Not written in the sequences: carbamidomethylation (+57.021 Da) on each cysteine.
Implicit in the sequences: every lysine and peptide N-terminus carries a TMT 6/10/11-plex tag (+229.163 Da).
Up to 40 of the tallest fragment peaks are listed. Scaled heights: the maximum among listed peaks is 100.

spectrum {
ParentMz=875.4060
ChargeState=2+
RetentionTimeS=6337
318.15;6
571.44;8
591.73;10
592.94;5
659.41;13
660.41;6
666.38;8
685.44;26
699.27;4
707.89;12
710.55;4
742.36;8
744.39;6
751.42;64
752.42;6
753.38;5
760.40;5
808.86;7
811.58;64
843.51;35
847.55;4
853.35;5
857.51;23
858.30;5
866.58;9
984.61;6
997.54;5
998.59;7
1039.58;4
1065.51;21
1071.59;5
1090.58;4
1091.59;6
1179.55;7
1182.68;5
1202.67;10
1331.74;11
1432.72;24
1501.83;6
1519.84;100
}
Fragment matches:
* 318.15 = y3 +SPD
* 853.35 = y8
* 1065.51 = y10 +PD
* 1179.55 = y11 +N
* 571.44 = b3 +DIL
* 685.44 = b4 +N
* 984.61 = b7 +PDS
* 1071.59 = b8 +S
* 1202.67 = b9 +M
* 1331.74 = b10 +E
* 1432.72 = b11 +T
* 1519.84 = b12 +S
* 1501.83 = b12-H2O
* 866.58 = p-H2O²⁺
Match: DILNPDSSMETSPD
Match confidence: 99%
PTMs: only the fixed ones
Molecular formula: C69[13C]4H117N16[15N]O30S
Error: -0.2 ppm
Share of listed intensity explained: 43%
Protein's organism: Homo sapiens
Neutral mass: 1748.797 Da
Residues the ladder does not order: D1-L3, P5-D6, P13-D14

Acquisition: The sample derives from Homo sapiens. Sample details: run type: fraction series; strain: Jurkat; material: cells; health: T-cell acute lymphoblastic leukemia cell line; time: 4 hours; tmt channels: vehicle (DMSO) x3, ALV1 1 µM, ALV2 1 µM; fraction: 14. The proteins underwent trypsin digestion. Precursors were fragmented using CID; instrument: Orbitrap Fusion Lumos. MS2 resolution: low (0.5 m/z tolerance).